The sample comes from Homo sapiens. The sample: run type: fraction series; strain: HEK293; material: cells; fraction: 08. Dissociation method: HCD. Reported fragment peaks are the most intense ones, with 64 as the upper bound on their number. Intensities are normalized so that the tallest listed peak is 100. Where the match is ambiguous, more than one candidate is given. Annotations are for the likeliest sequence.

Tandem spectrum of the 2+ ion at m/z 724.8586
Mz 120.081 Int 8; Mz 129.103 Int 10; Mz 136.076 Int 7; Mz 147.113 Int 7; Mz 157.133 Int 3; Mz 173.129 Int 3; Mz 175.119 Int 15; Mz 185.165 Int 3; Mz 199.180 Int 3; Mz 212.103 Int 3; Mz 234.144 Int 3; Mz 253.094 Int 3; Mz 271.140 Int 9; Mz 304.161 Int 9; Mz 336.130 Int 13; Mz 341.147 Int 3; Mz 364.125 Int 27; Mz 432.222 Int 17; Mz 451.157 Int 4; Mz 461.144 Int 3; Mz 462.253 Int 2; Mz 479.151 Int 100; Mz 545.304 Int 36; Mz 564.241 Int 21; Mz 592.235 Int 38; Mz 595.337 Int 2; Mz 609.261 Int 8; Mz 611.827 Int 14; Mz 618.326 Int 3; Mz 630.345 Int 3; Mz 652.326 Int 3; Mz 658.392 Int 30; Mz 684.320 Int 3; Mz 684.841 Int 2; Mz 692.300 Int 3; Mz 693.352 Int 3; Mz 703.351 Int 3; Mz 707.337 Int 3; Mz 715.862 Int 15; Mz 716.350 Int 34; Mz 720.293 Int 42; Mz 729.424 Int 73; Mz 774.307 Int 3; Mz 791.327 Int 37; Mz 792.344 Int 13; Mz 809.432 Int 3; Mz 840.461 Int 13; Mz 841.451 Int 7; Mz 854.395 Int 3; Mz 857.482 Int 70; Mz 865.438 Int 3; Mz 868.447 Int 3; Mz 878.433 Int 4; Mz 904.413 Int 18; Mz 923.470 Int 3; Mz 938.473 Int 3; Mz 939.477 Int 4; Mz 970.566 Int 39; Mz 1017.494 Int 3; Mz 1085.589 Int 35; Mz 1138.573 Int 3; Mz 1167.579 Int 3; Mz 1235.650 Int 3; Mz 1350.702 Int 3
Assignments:
175.119: y1
253.094: int. DH
304.161: y2
336.130: a3
364.125: b3
432.222: y3
451.157: a4
461.144: b4-18
479.151: b4
545.304: y4
564.241: a5
592.235: b5
611.827: y10^2
658.392: y5
692.300: a6
716.350: parent-17^2
720.293: b6
729.424: y6
774.307: b7-17
791.327: b7
840.461: y7-17
857.482: y7
904.413: b8
970.566: y8
1017.494: b9
1085.589: y9
Proposed sequence: (pyro)-QDHDLQAILQER, probability 0.99
Molecular formula: C61H97N19O22 | Protein: ATP-dependent RNA helicase A (DHX9, Q08211) | Residues whose order the peaks leave open: Q1-D2